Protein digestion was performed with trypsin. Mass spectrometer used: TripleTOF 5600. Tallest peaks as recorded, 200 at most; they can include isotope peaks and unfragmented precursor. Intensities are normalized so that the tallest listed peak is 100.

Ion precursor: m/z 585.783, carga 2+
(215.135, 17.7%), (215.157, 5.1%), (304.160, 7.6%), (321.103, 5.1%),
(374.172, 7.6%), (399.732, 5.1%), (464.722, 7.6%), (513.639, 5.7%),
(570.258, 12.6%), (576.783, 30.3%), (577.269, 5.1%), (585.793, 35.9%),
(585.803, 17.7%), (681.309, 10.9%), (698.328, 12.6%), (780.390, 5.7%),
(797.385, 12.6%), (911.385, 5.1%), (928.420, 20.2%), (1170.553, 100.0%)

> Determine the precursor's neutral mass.
1169.551 Da, the result of (m/z minus 1.00728) times 2.

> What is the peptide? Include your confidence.
- ELMVQHEER | 0.99

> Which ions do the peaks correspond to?
215.135 = a(2), 304.160 = y(2), 374.172 = b(3), 464.722 = y(7)^2, 570.258 = y(4), 576.783 = prec-H2O^2, 577.269 = prec-NH3^2, 698.328 = y(5), 797.385 = y(6), 911.385 = y(7)-NH3, 928.420 = y(7), 1170.553 = prec